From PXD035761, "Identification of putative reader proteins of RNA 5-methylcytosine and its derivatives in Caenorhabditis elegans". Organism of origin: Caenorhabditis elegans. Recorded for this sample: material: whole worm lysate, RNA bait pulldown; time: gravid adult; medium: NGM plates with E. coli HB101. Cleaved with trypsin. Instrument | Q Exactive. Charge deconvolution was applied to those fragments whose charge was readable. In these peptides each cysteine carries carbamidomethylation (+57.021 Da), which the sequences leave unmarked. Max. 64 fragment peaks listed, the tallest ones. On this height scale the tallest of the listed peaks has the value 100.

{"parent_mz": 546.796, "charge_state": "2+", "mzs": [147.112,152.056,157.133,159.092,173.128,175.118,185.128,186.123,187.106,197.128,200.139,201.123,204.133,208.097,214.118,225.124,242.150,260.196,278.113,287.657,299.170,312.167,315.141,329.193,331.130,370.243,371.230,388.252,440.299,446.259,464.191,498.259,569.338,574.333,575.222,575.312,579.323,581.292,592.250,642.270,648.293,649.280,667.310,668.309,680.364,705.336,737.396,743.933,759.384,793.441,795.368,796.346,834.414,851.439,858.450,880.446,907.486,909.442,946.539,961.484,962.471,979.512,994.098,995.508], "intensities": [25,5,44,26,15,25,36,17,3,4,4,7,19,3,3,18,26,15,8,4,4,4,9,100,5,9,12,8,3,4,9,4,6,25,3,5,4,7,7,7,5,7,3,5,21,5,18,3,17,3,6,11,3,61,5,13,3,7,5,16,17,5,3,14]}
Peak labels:
147.11: y1 +K
260.20: y2 +L
388.25: y3 +Q
574.33: y4 +W
737.40: y5 +Y
851.44: y6 +N
242.15: b2 +IQ
705.34: b5 +NYW
370.24: y3-H2O
371.23: y3-NH3
834.41: y6-NH3
962.47: y7-NH3
225.12: b2-NH3
464.19: int(NYW)
592.25: int(QNYW)
159.09: W immonium
Assignment: IQNYWQLK, 99%
Molecular formula: C52H77N13O13; Theoretical neutral mass: 1091.5764 Da; Share of listed intensity explained: 36%; Bond coverage: 6 of 7; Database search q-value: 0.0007; Species: Caenorhabditis elegans